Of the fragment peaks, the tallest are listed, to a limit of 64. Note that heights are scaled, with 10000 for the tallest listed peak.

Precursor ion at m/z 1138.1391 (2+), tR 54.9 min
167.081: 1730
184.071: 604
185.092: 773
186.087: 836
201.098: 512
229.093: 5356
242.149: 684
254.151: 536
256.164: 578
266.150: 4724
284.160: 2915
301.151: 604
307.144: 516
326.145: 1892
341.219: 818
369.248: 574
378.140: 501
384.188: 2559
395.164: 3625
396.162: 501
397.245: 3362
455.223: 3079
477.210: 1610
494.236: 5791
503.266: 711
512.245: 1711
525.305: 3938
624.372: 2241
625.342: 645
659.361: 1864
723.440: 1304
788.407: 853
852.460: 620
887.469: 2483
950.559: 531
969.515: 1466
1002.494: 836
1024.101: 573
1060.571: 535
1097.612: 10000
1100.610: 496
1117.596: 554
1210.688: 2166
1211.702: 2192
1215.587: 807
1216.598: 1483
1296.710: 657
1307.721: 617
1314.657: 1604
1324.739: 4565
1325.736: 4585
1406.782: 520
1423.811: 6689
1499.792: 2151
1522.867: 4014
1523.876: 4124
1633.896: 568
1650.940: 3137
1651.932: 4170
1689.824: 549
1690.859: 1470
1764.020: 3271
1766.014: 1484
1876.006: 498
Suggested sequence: [Carbamyl]-GQPSVLQVVNLPIVERPVC[Carbamidomethyl]K
Confidence in the match: 99%
Mods: carbamylation on the N-terminus and carbamidomethylation on C19
Error: +5.2 ppm
Cleavages seen: 14 of 19
Protein match: Prothrombin (F2, P00734)
Taxon: Homo sapiens
Neutral mass: 2274.264 Da
Stretches of unproven order: G1-Q2, S4-V5, P12-I13, P17-V18, C19-K20
Peak assignments: internal PS-H2O (167.081) | internal PS (185.092) | a2 (201.098) | b2 (229.093) | internal LQ (242.149) | internal PSV-H2O (266.150) | internal PSV (284.160) | y2 (307.144) | b3 (326.145) | internal VLQ (341.219) | b4-H2O (395.164) | internal PSVL (397.245) | b5-H2O (494.236) | y4 (503.266) | b5 (512.245) | internal PSVLQ (525.305) | internal PSVLQV (624.372) | b6 (625.342) | y5 (659.361) | y6 (788.407) | b8 (852.460) | y7 (887.469) | y18 2+ (1024.101) | y9 (1097.612) | y10 (1210.688) | y10 13C (1211.702) | y11-NH3 (1307.721) | y11 (1324.739) | y11 13C (1325.736) | y12-NH3 (1406.782) | y12 (1423.811) | y13 (1522.867) | y13 13C (1523.876) | y14-NH3 (1633.896) | y14 (1650.940) | y14 13C (1651.932) | y15 (1764.020)

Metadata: This one is from Homo sapiens. enzyme=trypsin. Fragmentation: HCD.